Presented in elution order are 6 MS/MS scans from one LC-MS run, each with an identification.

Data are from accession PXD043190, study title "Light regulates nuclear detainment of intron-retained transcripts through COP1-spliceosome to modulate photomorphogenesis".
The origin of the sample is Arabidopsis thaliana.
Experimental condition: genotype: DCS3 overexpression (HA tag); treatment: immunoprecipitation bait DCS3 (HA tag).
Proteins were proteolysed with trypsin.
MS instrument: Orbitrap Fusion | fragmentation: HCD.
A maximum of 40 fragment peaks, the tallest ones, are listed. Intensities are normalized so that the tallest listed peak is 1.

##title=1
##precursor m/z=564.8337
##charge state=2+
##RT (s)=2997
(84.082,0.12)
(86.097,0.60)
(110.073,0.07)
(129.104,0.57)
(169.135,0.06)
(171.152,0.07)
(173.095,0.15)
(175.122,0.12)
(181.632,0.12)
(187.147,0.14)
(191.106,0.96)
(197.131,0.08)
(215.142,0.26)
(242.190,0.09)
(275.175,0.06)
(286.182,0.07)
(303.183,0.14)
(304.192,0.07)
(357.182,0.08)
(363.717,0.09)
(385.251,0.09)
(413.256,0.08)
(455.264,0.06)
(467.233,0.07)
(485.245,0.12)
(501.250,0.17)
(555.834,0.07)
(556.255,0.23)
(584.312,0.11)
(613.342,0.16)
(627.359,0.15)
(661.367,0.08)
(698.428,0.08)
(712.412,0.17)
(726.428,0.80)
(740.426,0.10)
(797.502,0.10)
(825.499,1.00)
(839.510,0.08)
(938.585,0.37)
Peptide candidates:
1) IKEAGGAVVLTA	highly likely, 90%
Backbone bonds with an ion: 5 of 11; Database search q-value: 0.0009
Explained peaks:
b9 825.499
y2 191.106
b8 726.428
L/I immonium 86.097
b10 938.585
int. LT 215.142
y2-H2O 173.095
b7 627.359
int. LT-CO 187.147
K-NH3 immonium 84.082
a9 797.502
b8 2+ 363.717
b2 242.190
y4-H2O 385.251
b9 2+ 413.256
a8 698.428
int. LT-H2O 197.131
y3 304.192
y3-H2O 286.182
prec-H2O 2+ 555.834

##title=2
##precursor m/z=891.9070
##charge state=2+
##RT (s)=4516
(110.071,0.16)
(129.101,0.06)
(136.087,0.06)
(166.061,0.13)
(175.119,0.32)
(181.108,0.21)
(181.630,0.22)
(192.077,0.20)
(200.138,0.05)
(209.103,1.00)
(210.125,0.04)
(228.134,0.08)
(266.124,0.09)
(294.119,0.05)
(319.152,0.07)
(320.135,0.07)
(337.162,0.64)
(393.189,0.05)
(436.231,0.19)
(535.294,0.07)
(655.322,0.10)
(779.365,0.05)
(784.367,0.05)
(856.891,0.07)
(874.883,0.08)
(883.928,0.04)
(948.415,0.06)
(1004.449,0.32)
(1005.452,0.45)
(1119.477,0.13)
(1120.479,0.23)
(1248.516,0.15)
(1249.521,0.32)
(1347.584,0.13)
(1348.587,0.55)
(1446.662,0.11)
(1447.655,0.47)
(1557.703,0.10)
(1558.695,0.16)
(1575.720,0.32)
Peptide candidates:
1) AHQVVEDGYEFFADR	almost certain, 99%
Backbone bonds with an ion: 9 of 14; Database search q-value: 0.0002
Explained peaks:
b2 209.103
b3 337.162
y8 1004.449
y1 175.119
a2 181.108
b4 436.231
y13-NH3 M+1 1558.695
H immonium 110.071
y10 1248.516
y9 1119.477
y11 1347.584
y12 1446.662
y13-NH3 1557.703
y5 655.322
int. HQ 266.124
int. QV 228.134
b3-H2O 319.152
b5 535.294
b3-NH3 320.135
b7 779.365
y6 784.367
int. QV-CO 200.138

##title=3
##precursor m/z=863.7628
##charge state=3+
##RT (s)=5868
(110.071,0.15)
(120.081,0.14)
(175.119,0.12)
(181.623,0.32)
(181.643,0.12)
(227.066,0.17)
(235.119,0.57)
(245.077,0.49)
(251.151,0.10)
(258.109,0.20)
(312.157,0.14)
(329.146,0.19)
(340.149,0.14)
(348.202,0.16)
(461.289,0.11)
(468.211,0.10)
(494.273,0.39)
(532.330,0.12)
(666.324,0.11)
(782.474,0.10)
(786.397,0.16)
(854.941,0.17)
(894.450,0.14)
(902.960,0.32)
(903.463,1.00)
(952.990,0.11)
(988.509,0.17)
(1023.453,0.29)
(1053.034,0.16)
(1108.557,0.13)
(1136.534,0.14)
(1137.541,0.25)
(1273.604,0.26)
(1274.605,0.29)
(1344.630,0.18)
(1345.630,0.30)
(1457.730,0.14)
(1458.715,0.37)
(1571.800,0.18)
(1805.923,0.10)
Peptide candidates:
1) EDIQEAVPHLLAHINNEGDTAFR	highly likely, 90%
Backbone bonds with an ion: 10 of 22; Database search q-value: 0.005
Explained peaks:
b2 245.077
y4 494.273
y16 2+ 902.960
y12 M+1 1345.630
y11 M+1 1274.605
y9 1023.453
y11 1273.604
int. QEA 329.146
y12 1344.630
b2-H2O 227.066
int. PHL 348.202
H immonium 110.071
y16-NH3 2+ 894.450
F immonium 120.081
b3-H2O 340.149
y10 1136.534
y13 1457.730
y1 175.119
y6 666.324
int. PHLL 461.289
b4-H2O 468.211

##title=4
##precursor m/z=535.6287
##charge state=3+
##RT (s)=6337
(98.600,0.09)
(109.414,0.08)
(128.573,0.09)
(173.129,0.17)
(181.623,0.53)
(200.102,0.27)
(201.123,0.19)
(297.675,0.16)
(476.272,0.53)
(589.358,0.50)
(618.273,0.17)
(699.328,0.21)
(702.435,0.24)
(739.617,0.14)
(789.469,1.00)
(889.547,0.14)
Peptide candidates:
1) AQTTTDVVSLLSEIK	highly likely, 90%
Backbone bonds with an ion: 6 of 14; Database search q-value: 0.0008
Explained peaks:
y7 789.469
y4 476.272
y5 589.358
b2 200.102
y6 702.435
b7-H2O 699.328
int. SL 201.123
b6 618.273
int. SL-CO 173.129

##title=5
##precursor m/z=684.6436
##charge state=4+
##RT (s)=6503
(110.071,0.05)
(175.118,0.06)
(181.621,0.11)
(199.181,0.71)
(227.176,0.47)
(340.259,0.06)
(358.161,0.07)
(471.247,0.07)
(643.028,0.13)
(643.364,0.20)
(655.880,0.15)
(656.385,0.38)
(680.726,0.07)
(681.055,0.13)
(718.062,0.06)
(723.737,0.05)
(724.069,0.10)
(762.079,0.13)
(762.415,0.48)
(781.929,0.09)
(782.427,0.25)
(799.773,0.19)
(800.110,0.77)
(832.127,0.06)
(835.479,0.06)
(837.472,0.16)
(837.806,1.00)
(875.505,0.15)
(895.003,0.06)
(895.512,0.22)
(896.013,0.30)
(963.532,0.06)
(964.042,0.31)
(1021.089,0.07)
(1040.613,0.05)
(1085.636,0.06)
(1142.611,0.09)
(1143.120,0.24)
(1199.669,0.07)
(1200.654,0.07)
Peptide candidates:
1) LLIIDEIHLLHDNRGPVLESIVAR	highly likely, 90%
Backbone bonds with an ion: 8 of 23; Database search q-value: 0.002
Explained peaks:
a2 199.181
b2 227.176
y6-H2O 656.385
y12 2+ 655.880
y14 2+ 781.929
int. IIDE 471.247
int. IDE 358.161
y1 175.118
y17 2+ 963.532
y16 2+ 895.003
b3 340.259
H immonium 110.071
y10 1040.613

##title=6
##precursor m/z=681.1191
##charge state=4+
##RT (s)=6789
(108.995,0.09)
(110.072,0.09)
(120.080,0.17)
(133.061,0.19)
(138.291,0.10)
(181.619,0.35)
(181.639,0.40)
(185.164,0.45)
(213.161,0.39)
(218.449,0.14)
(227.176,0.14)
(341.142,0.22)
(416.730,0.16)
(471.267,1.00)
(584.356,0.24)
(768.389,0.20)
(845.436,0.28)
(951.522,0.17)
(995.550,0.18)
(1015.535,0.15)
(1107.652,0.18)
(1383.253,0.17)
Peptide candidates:
1) IVSGAPNEILLVLDGNTGLNM(ox)LPQAR	highly likely, 90%
Backbone bonds with an ion: 7 of 25; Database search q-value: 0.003
Explained peaks:
y4 471.267
a2 185.164
b2 213.161
y7 845.436
y5 584.356
b8 768.389
b11 1107.652
y9 1015.535
int. IL 227.176